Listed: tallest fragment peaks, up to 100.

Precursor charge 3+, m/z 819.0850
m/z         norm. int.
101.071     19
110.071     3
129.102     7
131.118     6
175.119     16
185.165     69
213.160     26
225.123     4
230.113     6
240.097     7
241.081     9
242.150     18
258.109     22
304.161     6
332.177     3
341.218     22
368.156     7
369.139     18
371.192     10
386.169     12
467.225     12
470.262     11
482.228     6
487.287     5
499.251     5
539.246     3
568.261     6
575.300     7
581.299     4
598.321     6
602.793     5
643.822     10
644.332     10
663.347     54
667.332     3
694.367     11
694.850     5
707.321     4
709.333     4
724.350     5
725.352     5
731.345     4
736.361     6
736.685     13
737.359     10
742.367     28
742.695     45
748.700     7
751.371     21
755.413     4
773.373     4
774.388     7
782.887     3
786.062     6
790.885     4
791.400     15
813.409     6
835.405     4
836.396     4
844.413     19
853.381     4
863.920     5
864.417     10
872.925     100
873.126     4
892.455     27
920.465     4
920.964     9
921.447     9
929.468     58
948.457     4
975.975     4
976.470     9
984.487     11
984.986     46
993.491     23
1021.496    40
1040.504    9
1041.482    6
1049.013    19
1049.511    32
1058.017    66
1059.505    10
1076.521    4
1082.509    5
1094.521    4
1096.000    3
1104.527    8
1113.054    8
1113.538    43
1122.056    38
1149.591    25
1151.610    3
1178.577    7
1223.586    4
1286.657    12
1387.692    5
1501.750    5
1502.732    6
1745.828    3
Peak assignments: y1+ +R (175.119) | y2+ +E (304.161) | y3+ +Y (467.225) | y5+ +PV (663.347) | y5++ (332.177) | y6+ +Q (791.400) | y7+ +T (892.455) | y8+ +E (1021.496) | y9+ +K (1149.591) | y9++ (575.300) | y10+ +H (1286.657) | y10++ (643.822) | y11+ +T (1387.692) | y12+ +N (1501.750) | y12++ (751.371) | y13++ +W (844.413) | y14++ +G (872.925) | y15++ +L (929.468) | y16++ +Q (993.491) | y17++ +E (1058.017) | y18++ +Q (1122.056) | y19++ +L (1178.577) | y19+++ (786.062) | b2+ +VL (213.160) | b3+ +Q (341.218) | b4+ +E (470.262) | b5+ +Q (598.321) | y6-NH3+ (774.388) | y12-H2O++ (742.367) | y13-H2O++ (835.405) | y14-H2O++ (863.920) | y14-NH3++ (864.417) | y15-H2O++ (920.465) | y15-NH3++ (920.964) | y16-H2O++ (984.487) | y16-NH3++ (984.986) | y17-H2O++ (1049.013) | y17-NH3++ (1049.511) | y18-H2O++ (1113.054) | y18-NH3++ (1113.538) | b5-NH3+ (581.299) | a2+ (185.165) | parent-NH3+++ (813.409) | internal-TQ (230.113) | internal-QE-H2O (240.097) | internal-LQ (242.150) | internal-QE (258.109) | internal-QEQ-H2O (368.156) | internal-LQE (371.192) | internal-QEQ (386.169) | internal-LQEQ (499.251) | imm. Q (101.071) | imm. H (110.071)
Best candidate: VLQEQLGWNTHKETQPVYER
Confidence: very high
Modified residues: none; Precursor error: +1.6 ppm; Intensity explained: 77%; Precursor neutral mass: 2454.233 Da

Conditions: Recorded for this sample: run type: standard. Note that fragmentation was by HCD. No biological sample was used; the peptides were synthesised.